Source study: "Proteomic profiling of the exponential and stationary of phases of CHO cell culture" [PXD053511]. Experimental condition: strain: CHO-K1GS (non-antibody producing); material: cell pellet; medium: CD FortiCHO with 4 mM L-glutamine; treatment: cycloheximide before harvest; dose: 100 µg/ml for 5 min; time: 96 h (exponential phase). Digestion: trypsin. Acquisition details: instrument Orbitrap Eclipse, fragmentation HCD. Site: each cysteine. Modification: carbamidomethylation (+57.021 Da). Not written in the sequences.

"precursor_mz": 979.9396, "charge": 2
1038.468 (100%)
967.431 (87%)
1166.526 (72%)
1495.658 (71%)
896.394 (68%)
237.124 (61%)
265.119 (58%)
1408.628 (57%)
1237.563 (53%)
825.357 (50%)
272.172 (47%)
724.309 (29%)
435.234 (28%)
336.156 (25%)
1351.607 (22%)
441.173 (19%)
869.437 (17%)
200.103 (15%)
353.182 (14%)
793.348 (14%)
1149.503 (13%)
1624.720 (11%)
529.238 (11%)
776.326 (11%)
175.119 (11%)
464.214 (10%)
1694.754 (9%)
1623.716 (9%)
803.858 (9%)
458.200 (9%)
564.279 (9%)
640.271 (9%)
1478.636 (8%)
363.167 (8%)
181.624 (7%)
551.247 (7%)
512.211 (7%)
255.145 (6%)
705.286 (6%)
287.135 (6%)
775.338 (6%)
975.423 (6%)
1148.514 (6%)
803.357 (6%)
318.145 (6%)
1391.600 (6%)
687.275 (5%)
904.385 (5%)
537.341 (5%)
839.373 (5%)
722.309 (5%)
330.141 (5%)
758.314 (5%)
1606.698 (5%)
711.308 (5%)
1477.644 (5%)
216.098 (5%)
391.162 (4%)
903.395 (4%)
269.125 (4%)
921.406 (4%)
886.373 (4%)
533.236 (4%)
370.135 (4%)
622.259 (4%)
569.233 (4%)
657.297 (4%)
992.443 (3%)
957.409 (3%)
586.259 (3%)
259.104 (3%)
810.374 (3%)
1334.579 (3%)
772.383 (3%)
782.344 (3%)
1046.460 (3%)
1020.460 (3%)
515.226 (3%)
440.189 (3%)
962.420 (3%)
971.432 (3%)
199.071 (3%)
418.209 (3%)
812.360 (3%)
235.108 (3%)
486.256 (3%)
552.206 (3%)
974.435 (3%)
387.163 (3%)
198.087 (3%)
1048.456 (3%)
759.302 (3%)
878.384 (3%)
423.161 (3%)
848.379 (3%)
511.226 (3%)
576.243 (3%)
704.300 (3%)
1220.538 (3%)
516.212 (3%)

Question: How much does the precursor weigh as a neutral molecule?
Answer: 1957.865 Da, calculated as (m/z − 1.00728) × 2.

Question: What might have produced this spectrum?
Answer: TYAQSGNAQAAATCEYPR
Estimated confidence: 0.99

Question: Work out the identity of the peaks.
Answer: [(175.119, "y1"), (198.087, "int QS-H2O"), (200.103, "int AQ"), (216.098, "int QS"), (235.108, "int YA"), (237.124, "a2"), (255.145, "y2-NH3"), (259.104, "int SGN"), (265.119, "b2"), (269.125, "int AQS-H2O"), (272.172, "y2"), (287.135, "int AQS"), (318.145, "b3-H2O"), (330.141, "int SGNA"), (336.156, "b3"), (363.167, "int YAQ"), (387.163, "int QSGN"), (418.209, "y3-NH3"), (435.234, "y3"), (464.214, "b4"), (511.226, "y9-NH3++"), (533.236, "b5-H2O"), (551.247, "b5"), (564.279, "y4"), (704.300, "b7-H2O"), (705.286, "b7-NH3"), (722.309, "b7"), (724.309, "y5"), (775.338, "b8-H2O"), (776.326, "b8-NH3"), (793.348, "b8"), (803.357, "y15-H2O++"), (803.858, "y15-H2O++ isotope"), (812.360, "y15++"), (825.357, "y6"), (839.373, "y16-NH3++"), (878.384, "y7-H2O"), (896.394, "y7"), (903.395, "b9-H2O"), (904.385, "b9-NH3"), (921.406, "b9"), (967.431, "y8"), (971.432, "p-NH3++"), (974.435, "b10-H2O"), (975.423, "b10-NH3"), (992.443, "b10"), (1020.460, "y9-H2O"), (1038.468, "y9"), (1046.460, "b11-NH3"), (1148.514, "y10-H2O"), (1149.503, "y10-NH3"), (1166.526, "y10"), (1220.538, "y11-NH3"), (1237.563, "y11"), (1334.579, "y12-NH3"), (1351.607, "y12"), (1391.600, "y13-NH3"), (1408.628, "y13"), (1477.644, "y14-H2O"), (1478.636, "y14-NH3"), (1495.658, "y14"), (1606.698, "y15-NH3"), (1623.716, "y15"), (1624.720, "y15 isotope"), (1694.754, "y16")]

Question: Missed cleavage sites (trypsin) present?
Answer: The peptide contains none.